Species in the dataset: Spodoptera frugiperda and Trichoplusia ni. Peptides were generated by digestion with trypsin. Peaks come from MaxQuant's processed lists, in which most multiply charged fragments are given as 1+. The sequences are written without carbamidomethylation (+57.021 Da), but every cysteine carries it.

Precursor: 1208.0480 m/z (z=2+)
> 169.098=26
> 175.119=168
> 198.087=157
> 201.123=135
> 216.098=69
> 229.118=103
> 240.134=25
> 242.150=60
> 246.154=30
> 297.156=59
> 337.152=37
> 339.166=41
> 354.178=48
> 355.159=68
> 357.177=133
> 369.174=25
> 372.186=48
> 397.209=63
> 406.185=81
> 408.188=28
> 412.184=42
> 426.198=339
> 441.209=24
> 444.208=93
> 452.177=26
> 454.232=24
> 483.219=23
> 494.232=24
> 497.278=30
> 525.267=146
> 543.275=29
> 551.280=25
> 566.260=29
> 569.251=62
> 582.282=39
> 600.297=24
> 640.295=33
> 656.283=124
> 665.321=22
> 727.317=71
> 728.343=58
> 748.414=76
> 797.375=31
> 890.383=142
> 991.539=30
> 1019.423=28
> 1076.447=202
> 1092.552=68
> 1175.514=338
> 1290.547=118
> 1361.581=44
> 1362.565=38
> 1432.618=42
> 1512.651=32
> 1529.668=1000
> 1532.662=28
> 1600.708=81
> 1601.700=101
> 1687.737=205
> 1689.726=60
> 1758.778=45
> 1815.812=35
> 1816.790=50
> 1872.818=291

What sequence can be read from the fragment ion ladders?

The precursor, m/z 1208.0480 with charge state 2+, has neutral mass 2414.081 Da.

The y-ion series, read from the C-terminus, with a start of 19.018 (water plus a proton):
y1 175.119: +156.101 = R
y2 246.154: +71.035 = A
y3 406.185: +160.031 = C(+57.02)
y4 569.251: +163.066 = Y
y5 656.283: +87.032 = S
y6 727.317: +71.034 = A
y7 890.383: +163.066 = Y
y8 1019.423: +129.040 = E
y9 1076.447: +57.024 = G
y10 1175.514: +99.067 = V
y11 1290.547: +115.033 = D
y12 1361.581: +71.034 = A
y13 1432.618: +71.037 = A
y14 1529.668: +97.050 = P
y15 1600.708: +71.040 = A
y16 1687.737: +87.029 = S
y17 1758.778: +71.041 = A
y18 1815.812: +57.034 = G
y19 1872.818: +57.006 = G
MH+ exceeds the last y ion by 542.27, corresponding to residues left unassigned

b-ion ladder, read starting at the N-terminus, from a single proton (1.007):
b2 229.118: +228.111 = a gap that could be D + L/I, or E + V, or M + P
b3 357.177: +128.059 = Q
b4 444.208: +87.031 = S
b5 543.275: +99.067 = V
b6 600.297: +57.022 = G

Reading, N- to C-terminus: [228.111 Da]QSVGGASAPAADVGEYASYCAR (unresolved stretches are given as masses).

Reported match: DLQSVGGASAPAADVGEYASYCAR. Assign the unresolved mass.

228.111 Da is DL, whose residues add up to 228.111.
Whole peptide: calculated 2414.081 Da, measured 2414.081.

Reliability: near certain
Interpreted peaks: 169.098: internal AP | 175.119: y1+ | 198.087: internal QS-H2O | 201.123: a2+ | 216.098: internal QS | 229.118: b2+ | 240.134: internal APA | 242.150: internal LQ | 246.154: y2+ | 339.166: b3-H2O+ | 355.159: internal PAAD | 357.177: b3+ | 372.186: internal QSVG | 406.185: y3+ | 426.198: b4-H2O+ | 444.208: b4+ | 454.232: internal PAADV | 525.267: b5-H2O+ | 543.275: b5+ | 569.251: y4+ | 582.282: b6-H2O+ | 600.297: b6+ | 640.295: b7-NH3+ | 656.283: y5+ | 727.317: y6+ | 797.375: b9-H2O+ | 890.383: y7+ | 1019.423: y8+ | 1076.447: y9+ | 1175.514: y10+ | 1290.547: y11+ | 1361.581: y12+ | 1432.618: y13+ | 1512.651: y14-NH3+ | 1529.668: y14+ | 1600.708: y15+ | 1601.700: y15+ iso1 | 1687.737: y16+ | 1758.778: y17+ | 1815.812: y18+ | 1872.818: y19+